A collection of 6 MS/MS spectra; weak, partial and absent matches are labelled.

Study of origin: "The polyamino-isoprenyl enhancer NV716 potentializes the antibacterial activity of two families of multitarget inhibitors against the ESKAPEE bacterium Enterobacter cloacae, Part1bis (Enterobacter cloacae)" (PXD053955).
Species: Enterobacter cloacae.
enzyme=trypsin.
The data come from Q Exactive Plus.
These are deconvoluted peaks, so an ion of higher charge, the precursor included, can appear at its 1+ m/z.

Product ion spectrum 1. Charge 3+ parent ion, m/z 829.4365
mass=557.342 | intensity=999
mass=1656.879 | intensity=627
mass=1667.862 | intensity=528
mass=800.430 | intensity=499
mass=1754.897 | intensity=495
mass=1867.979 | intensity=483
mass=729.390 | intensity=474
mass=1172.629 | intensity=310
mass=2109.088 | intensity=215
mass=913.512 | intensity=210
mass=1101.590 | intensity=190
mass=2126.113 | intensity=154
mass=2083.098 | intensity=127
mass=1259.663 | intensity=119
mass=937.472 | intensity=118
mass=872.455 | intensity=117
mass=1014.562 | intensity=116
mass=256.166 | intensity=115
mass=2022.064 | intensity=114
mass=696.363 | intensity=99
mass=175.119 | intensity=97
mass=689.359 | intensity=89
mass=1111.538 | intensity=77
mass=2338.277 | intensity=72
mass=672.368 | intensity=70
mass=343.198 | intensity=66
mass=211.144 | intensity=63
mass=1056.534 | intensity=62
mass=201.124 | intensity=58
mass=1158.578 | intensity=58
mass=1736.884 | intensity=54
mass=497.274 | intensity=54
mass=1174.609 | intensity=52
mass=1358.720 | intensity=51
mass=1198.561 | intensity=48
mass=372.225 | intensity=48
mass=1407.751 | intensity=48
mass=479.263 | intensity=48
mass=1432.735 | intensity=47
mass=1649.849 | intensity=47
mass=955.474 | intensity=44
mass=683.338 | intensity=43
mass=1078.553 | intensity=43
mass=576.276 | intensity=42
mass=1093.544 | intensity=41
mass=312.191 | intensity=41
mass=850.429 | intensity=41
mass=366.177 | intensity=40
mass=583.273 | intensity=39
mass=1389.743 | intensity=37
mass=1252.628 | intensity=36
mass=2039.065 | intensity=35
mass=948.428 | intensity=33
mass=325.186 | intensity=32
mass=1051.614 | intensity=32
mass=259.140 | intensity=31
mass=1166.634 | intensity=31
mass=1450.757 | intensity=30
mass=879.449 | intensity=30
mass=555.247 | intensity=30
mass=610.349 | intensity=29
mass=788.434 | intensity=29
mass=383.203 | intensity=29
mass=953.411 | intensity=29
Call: AALSK(+57.02)LSPEM(+15.99)VSANTLAGDPITAR, probability 0.25 or AALSKLSPE(+57.02)M(+15.99)VSANTLAGDPITAR, probability 0.10
Positional isomers that this scan does not fully resolve.
Matched peaks for the first candidate: [(175.119, "y1+"), (256.166, "b3+"), (312.191, "int. PIT"), (325.186, "b4-H2O+"), (343.198, "b4+"), (557.342, "y5+"), (672.368, "y6+"), (729.390, "y7+"), (800.430, "y8+"), (913.512, "y9+"), (1014.562, "y10+"), (2126.113, "y20-H2O+")]

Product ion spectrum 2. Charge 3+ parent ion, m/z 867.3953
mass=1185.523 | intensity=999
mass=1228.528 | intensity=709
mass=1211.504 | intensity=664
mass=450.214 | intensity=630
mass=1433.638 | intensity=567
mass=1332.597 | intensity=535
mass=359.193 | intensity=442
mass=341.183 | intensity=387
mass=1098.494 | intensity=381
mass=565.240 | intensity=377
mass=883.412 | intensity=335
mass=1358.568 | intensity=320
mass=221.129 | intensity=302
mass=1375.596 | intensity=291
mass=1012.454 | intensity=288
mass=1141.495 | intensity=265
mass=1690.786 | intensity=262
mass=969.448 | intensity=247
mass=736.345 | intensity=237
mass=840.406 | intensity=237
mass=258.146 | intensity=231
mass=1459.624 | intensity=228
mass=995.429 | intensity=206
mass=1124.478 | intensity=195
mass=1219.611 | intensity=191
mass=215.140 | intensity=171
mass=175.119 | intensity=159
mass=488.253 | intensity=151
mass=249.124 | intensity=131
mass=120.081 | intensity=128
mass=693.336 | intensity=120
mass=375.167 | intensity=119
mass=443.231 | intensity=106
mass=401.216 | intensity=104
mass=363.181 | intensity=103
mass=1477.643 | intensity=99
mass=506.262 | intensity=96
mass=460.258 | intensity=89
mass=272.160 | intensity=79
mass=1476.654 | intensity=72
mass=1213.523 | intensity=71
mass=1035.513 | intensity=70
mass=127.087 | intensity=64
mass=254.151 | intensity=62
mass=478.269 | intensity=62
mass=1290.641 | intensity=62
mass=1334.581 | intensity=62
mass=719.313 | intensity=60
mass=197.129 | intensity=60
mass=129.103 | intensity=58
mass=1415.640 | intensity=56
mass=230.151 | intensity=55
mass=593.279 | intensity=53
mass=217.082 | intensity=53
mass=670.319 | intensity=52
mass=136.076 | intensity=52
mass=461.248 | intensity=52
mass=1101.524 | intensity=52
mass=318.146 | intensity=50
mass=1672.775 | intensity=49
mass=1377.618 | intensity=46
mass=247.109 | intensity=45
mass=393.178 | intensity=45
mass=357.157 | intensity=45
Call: unassigned

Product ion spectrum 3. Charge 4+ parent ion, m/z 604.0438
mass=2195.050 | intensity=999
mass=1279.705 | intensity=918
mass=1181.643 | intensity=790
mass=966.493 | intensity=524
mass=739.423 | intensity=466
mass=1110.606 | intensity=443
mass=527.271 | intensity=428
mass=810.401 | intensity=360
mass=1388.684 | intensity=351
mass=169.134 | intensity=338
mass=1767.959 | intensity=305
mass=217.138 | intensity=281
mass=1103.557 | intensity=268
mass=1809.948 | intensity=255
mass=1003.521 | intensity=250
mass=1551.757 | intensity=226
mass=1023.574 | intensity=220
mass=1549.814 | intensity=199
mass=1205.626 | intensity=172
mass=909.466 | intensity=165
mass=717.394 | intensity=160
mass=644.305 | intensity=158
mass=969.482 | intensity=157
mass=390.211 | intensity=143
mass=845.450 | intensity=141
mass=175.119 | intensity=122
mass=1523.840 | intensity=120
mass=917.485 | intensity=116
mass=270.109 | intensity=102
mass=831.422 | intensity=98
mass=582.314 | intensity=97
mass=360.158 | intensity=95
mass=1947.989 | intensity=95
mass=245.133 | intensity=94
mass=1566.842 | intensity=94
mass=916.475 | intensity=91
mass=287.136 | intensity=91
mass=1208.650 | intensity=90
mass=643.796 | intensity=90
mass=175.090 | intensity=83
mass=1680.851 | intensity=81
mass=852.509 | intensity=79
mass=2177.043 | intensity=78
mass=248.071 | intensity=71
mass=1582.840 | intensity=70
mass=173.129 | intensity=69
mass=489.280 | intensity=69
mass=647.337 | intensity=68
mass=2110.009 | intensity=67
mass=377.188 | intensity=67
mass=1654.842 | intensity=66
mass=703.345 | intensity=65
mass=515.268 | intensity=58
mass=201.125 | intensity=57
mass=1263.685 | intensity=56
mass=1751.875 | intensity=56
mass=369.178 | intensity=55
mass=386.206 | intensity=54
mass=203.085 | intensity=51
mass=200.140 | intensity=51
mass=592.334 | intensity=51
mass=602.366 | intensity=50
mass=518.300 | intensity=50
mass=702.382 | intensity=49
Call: LSC(+57.02)IM(+57.02)VTYPSTHGVYEETIR, probability 0.60
Matched peaks: [(173.129, "a2+"), (175.119, "y1+"), (201.125, "b2+"), (518.300, "y4+"), (647.337, "y5+"), (810.401, "y6+"), (909.466, "y7+"), (966.493, "y8+"), (1103.557, "y9+"), (1388.684, "y12+"), (1551.757, "y13+"), (1751.875, "y15+"), (2195.050, "y18-H2O+")]

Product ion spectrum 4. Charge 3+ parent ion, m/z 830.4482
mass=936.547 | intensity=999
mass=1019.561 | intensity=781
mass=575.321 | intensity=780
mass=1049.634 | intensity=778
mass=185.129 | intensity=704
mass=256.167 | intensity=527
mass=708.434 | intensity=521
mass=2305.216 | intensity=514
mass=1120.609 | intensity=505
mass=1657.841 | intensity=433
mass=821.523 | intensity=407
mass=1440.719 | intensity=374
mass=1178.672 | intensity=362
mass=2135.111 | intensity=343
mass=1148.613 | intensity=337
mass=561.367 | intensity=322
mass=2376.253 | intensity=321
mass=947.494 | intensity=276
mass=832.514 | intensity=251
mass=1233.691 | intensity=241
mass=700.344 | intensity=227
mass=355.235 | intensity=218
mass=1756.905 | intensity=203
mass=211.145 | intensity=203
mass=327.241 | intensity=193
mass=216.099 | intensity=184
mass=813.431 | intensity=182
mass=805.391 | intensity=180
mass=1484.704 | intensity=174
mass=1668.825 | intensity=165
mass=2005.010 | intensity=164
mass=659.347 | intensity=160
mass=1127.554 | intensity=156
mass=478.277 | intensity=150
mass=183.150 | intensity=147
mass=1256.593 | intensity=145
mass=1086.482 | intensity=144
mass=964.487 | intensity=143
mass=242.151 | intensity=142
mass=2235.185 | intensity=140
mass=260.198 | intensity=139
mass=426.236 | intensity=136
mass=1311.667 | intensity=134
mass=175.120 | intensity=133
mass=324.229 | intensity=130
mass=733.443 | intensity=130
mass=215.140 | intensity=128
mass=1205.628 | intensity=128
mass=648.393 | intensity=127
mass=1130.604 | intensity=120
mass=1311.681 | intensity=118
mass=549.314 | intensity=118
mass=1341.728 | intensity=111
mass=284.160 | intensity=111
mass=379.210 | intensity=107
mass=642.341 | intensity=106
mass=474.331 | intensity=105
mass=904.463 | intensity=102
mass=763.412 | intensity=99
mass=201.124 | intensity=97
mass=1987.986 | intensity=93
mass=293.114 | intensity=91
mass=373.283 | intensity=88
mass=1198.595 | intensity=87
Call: IAAVLQHVNSN(+0.98)YEIDLFSTLIK, probability 0.50 or IAAVLQHVN(+0.98)SNYEIDLFSTLIK, probability 0.45
Positional isomers that this scan does not fully resolve.
Matched peaks for the first candidate: [(185.129, "b2+"), (215.140, "int. TL"), (242.151, "int. LQ"), (256.167, "b3+"), (260.198, "y2+"), (293.114, "int. YE"), (327.241, "a4+"), (355.235, "b4+"), (373.283, "y3+"), (379.210, "int. LQH"), (474.331, "y4+"), (478.277, "int. VLQH"), (561.367, "y5+"), (708.434, "y6+"), (733.443, "b7+"), (821.523, "y7+"), (832.514, "b8+"), (936.547, "y8+"), (947.494, "y16++"), (1049.634, "y9+"), (1120.609, "a11+"), (1130.604, "b11-H2O+"), (1148.613, "b11+"), (1178.672, "y10+"), (1311.667, "b12+"), (1341.728, "y11+"), (1440.719, "b13+"), (1657.841, "y14+"), (1668.825, "b15+"), (1756.905, "y15+"), (2005.010, "y17-NH3+"), (2135.111, "y18+"), (2305.216, "y20+"), (2376.253, "y21+")]

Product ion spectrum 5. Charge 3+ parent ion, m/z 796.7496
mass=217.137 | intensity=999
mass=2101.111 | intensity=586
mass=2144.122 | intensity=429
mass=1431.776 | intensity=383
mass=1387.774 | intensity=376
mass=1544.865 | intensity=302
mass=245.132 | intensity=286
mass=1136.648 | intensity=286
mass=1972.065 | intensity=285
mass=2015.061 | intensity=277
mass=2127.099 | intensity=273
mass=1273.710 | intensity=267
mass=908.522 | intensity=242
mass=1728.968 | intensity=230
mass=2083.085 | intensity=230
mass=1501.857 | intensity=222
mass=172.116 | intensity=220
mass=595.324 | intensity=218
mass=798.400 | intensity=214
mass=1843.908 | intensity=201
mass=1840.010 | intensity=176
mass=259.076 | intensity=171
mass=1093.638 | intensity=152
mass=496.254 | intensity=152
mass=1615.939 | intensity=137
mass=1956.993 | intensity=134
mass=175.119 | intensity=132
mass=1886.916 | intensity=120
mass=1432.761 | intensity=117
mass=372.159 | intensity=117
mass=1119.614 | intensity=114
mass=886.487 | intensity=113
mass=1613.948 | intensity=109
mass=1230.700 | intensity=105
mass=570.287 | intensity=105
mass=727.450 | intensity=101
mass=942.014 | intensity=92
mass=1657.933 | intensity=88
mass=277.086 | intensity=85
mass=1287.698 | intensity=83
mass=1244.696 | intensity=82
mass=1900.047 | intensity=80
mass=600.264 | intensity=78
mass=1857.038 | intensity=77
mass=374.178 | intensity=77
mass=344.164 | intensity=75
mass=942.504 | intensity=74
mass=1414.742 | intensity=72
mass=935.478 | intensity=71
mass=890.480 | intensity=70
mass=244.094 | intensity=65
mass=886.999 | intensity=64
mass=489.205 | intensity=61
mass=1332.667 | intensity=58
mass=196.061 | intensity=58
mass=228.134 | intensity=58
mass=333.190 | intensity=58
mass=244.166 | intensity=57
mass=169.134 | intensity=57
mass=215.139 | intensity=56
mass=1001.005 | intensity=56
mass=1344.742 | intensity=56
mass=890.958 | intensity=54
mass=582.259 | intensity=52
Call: MLEDQNLISAHGK(+43.01)TIVVYGTR, probability 0.90
Calculated mass: 2387.2267 Da
Explained intensity: 50%
Order not fixed by the main ion series: M1-L2, G12-K13, T14-V16, G19-T20
Matched peaks: [(175.119, "y1+"), (215.139, "int. TI"), (217.137, "a2+"), (228.134, "int. NL"), (244.094, "int. DQ"), (245.132, "b2+"), (333.190, "y3+"), (374.178, "b3+"), (489.205, "b4+"), (496.254, "y4+"), (595.324, "y5+"), (886.487, "y16++"), (908.522, "y8+"), (942.014, "y17-NH3++"), (1119.614, "y10-NH3+"), (1136.648, "y10+"), (1273.710, "y11+"), (1344.742, "y12+"), (1414.742, "y13-NH3+"), (1431.776, "y13+"), (1544.865, "y14+"), (1657.933, "y15+"), (1900.047, "y17+"), (2015.061, "y18+"), (2127.099, "y19-NH3+"), (2144.122, "y19+")]

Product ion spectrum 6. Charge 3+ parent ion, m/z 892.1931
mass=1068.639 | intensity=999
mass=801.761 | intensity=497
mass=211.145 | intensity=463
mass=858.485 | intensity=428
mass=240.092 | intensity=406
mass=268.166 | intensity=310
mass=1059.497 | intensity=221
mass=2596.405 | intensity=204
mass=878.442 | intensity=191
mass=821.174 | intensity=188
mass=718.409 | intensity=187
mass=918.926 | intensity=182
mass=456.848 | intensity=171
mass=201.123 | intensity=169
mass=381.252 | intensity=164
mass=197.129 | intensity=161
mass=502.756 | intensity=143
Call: GIPLGLVTNKPTPFVAPLLDALDIAK selected as M+1, probability 0.60
Matched peaks: [(201.123, "y2-NH3+"), (211.145, "int. IP"), (268.166, "b3+"), (381.252, "b4+"), (718.409, "b14++"), (858.485, "y8+"), (1068.639, "y10+")]